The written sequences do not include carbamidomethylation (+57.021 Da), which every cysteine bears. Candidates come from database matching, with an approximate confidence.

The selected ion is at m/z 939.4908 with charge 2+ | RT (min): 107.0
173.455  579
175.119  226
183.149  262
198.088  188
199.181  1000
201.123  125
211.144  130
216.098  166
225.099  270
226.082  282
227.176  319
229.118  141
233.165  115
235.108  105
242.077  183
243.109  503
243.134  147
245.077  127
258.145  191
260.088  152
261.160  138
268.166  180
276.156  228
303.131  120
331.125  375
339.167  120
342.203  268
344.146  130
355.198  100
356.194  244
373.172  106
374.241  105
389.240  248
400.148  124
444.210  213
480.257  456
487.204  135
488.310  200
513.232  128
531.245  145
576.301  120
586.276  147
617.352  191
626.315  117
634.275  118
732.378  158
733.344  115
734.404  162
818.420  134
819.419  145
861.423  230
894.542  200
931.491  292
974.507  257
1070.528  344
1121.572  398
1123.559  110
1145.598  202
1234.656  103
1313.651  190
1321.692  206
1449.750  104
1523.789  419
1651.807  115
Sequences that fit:
  IIDSGASLFLEDEVIEK [0.99]
Elemental formula: C84H136N18O30
Calculated mass: 1876.9670 Da
Precursor error: +0.0 ppm
Intensity explained: 43%
Bond coverage: 13 of 16
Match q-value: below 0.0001
Protein's organism: Fusobacterium nucleatum
Precursor neutral mass: 1876.967 Da
Order not shown by the fragments: G5-A6, E16-K17
Peak annotations: 199.181 a2, 1121.572 y9, 331.125 internal-DSGA, 227.176 b2, 342.203 b3, 974.507 y8, 389.240 y3, 861.423 y7, 276.156 y2, 1321.692 y11, 488.310 y4, 258.145 y2-H2O, 617.352 y5, 198.088 internal-SGA-H2O, 242.077 internal-DSG-H2O, 216.098 internal-SGA, 732.378 y6, 260.088 internal-DSG, 487.204 internal-LEDE, 344.146 internal-DEV, 303.131 internal-SGAS, 626.315 b7-H2O, 1651.807 y15, 373.172 internal-IDSG, 1449.750 y13, 1234.656 y10

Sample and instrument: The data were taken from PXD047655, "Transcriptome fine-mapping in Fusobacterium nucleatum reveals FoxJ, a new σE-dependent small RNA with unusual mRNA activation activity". Sample origin: Fusobacterium nucleatum subsp. nucleatum ATCC 23726. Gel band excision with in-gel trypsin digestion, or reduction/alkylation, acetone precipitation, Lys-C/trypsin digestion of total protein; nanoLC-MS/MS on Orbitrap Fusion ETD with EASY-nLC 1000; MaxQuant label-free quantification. The sample: strain: ATCC 23726; material: cells; genome: NZ_CP028109.1. enzyme=trypsin. Acquired on Orbitrap Fusion with HCD.